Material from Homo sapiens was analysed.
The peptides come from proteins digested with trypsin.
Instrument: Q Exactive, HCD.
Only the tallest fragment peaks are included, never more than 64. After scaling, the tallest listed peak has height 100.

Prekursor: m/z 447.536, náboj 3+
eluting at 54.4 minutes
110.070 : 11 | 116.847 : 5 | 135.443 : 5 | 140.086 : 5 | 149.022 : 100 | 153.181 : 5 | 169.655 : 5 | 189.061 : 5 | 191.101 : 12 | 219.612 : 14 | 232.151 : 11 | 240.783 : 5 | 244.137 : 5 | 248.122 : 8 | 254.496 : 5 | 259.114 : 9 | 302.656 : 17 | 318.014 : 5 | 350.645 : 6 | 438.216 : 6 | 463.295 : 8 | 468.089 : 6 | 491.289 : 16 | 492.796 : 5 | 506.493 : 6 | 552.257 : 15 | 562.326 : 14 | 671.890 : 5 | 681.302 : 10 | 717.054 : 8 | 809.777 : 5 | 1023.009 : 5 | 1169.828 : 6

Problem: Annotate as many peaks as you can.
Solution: {"491.29": "b1 +[+304.2071]-W", "562.33": "b2 +A", "244.14": "y2-H3PO4", "191.10": "y3-H3PO4(2+)", "438.22": "y4-H3PO4", "219.61": "y4-H3PO4(2+)", "248.12": "y5-H3PO4(2+)", "552.26": "y6-H3PO4", "681.30": "y7-H3PO4", "463.30": "a1", "110.07": "immonium H"}

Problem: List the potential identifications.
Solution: [+304.2071]-WAEGGGHS[+79.9663]R (near certain, 99%)

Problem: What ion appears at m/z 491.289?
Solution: m/z 491.289 is identified as b1, representing the first residue (W), charge 1+.